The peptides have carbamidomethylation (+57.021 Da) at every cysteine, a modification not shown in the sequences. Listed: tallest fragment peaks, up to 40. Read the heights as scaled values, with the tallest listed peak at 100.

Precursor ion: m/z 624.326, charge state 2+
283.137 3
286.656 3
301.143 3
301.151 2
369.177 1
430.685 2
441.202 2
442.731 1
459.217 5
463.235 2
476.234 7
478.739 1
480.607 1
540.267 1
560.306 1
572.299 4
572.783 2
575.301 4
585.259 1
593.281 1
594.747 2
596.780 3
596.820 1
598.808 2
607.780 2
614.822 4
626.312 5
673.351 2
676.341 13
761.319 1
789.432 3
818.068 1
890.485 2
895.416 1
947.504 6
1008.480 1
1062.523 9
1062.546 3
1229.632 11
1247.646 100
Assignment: GKDGTITVEEAK
Confidence: very high
Chemical formula: C52H90N14O21 | Explained intensity: 74% | Backbone bonds with an ion: 7 of 11 | From protein: Chaperonin GroEL (groEL, B2UKV8) | Protein positions: 169-180 | Neutral mass: 1246.637 Da | Specificity: one end was not made by the enzyme
Peak annotations: y4 = 476.234; y5 +V = 575.301; y6 +T = 676.341; y7 +I = 789.432; y8 +T = 890.485; y9 +G = 947.504; y10 +D = 1062.523; b3 +GKD = 301.151; b5 +GT = 459.217; b6 +I = 572.299; b6^2 = 286.656; b7 +T = 673.351; b3-H2O = 283.137; b5-H2O = 441.202; p = 1247.646

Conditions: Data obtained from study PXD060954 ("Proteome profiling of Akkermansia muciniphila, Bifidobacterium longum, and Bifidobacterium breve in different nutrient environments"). The sample was prepared from Akkermansia muciniphila ATCC BAA-835. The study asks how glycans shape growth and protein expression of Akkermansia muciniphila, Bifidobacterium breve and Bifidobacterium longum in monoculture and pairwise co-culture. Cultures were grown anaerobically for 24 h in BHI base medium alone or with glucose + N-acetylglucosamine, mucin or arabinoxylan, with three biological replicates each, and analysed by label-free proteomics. Sample conditions: strain: ATCC BAA-835; treatment: monoculture; medium: BHI base medium; material: cell pellet; time: 24 h. Protein digestion was performed with trypsin. Data were collected on timsTOF Pro.